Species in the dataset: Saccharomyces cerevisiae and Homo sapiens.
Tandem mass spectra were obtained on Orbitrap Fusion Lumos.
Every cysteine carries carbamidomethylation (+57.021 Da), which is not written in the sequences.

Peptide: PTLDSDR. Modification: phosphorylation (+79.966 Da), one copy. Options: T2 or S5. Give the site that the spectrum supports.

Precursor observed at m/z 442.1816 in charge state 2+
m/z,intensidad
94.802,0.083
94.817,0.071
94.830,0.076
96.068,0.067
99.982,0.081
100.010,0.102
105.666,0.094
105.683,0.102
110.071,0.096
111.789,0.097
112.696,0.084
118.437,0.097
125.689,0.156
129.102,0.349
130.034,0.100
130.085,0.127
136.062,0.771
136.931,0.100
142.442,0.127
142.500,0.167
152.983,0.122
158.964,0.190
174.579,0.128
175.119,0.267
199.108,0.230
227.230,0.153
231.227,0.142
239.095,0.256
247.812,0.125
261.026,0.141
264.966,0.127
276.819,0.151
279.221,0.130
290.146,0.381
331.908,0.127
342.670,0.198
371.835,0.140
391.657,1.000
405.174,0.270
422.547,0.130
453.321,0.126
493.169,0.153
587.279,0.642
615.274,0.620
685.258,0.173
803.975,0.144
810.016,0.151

b2 at 199.108 and y5 at 685.258 can be explained by S5 but not by T2. The site of modification is S5; the peptide is PTLDS(ph)DR.

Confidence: 95%
Peak identities: {"y1": 175.12, "y2": 290.15, "y5": 685.26, "b2": 199.11, "y5-H3PO4": 587.28}